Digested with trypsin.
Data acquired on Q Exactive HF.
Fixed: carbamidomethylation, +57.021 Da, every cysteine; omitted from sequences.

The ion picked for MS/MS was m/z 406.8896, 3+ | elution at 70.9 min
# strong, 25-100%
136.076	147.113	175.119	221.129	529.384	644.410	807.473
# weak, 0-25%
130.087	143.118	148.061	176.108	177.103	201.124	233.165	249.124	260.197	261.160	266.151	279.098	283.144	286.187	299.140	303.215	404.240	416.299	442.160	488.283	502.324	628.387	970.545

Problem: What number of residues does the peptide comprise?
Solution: 9 residues.

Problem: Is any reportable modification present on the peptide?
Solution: No.

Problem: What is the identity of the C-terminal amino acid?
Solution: Arginine [R].

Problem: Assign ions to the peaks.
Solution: 175.119 is y1 | 303.215 is y2 | 416.299 is y3 | 529.384 is y4 | 644.410 is y5 | 807.473 is y6 | 404.240 is y6^2 | 970.545 is y7 | 249.124 is b2 | 286.187 is y2-NH3 | 221.129 is a2 | 279.098 is internal-YD | 442.160 is internal-YYD | 136.076 is imm(Y)

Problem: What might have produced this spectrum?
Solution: TFYYDLLKR - 0.99

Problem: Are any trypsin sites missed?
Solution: Number missed: 1, directly after K8.